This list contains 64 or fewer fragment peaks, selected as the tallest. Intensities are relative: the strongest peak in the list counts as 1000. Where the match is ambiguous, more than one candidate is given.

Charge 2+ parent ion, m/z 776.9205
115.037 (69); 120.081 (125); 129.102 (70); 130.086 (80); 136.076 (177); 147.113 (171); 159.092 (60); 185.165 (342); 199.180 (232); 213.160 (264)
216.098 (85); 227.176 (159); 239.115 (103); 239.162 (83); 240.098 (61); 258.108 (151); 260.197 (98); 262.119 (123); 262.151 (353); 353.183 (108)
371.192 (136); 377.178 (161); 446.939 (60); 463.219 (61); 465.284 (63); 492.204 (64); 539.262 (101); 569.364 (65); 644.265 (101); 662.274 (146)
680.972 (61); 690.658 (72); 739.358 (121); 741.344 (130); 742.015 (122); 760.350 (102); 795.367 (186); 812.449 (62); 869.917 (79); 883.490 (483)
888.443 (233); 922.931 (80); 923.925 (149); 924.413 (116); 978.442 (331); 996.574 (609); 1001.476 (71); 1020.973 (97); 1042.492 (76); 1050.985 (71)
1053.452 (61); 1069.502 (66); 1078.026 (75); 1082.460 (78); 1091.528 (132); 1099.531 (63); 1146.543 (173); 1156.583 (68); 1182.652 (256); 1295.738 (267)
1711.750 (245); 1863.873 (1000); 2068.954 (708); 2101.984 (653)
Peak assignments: y9 (996.574), y8 (883.490), y11 (1295.738), y10 (1182.652), b2 (258.108), b3 (371.192), b3-H2O (353.183), b4-H2O (539.262), y5 (569.364), y7 (812.449), b2-H2O (240.098), immonium W (159.092)
Call: EQLWLANEGLITR[+10.0083]
Conf.: high, 99%
Alternatives: none in contention
Chemical formula: C63[13C]6H111N15[15N]4O21; Precursor error: -1.3 ppm; Intensity explained: 22%; Cleavages seen: 6 of 12; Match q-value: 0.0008; From protein: Ras GTPase-activating-like protein IQGAP1 (IQGAP1, P46940); Species: Homo sapiens; Order taken from the database: E1-Q2, N7-E8, G9-R13

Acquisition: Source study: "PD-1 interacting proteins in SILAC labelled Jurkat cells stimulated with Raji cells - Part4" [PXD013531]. This sample is of Homo sapiens origin. Conditions of this sample: strain: Jurkat T cells with heavy-labelled Raji B cells; material: PD-1-OST affinity-purified complexes from cell lysate; extract: Strep-Tactin affinity purification. Protease used: trypsin. The instrument used was Orbitrap Fusion Lumos. Fragment peaks have been charge-reduced to 1+ wherever their charge could be determined.